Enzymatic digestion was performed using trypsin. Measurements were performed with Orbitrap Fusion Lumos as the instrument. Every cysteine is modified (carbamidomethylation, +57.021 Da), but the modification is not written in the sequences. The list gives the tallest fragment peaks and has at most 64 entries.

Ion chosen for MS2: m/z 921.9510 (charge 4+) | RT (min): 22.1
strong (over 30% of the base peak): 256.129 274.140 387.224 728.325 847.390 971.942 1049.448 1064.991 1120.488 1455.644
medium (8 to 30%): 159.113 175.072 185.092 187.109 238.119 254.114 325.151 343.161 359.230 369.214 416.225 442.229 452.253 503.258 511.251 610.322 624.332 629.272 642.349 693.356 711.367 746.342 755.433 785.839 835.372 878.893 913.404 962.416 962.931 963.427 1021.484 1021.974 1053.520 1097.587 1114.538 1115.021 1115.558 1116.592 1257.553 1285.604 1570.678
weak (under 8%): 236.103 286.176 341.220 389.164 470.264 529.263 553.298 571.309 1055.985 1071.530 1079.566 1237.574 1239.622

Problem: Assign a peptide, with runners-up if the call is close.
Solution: SSVLPSALTTSAPSSAVSVVSSVDPTHASDTGGESPGSR [99%]

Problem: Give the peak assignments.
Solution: b3-H2O 256.129, b3 274.140, y15++ 728.325, y20++ 971.942, y22++ 1064.991, y11 1049.448, y12 1120.488, y15 1455.644, y9 847.390, b4 387.224, y5 503.258, y4 416.225, y18++ 878.893, y27++ 1285.604, b4-H2O 369.214, y16++ 785.839, SAPS internal 343.161, y13++ 629.272, y13 1257.553, y17++ 835.372, y8 746.342, PSSAV internal 442.229, b12-H2O 1097.587, y21++ 1021.484, y20-NH3++ 963.427, b8 755.433, y23++ 1114.538, SV internal 187.109, y10 962.416, PS internal 185.092, b7 642.349, b7-H2O 624.332, y16 1570.678, y19-H2O++ 913.404, a4 359.230, b2 175.072, SV-CO internal 159.113, y20-H2O++ 962.931, PSALT internal 470.264, y22-H2O++ 1055.985, b6-H2O 553.298, ALT internal 286.176, PSSAVS internal 529.263, b6 571.309, SSVD internal 389.164

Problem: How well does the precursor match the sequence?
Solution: Using the theoretical m/z of 921.9513, one obtains an error of -0.4 ppm.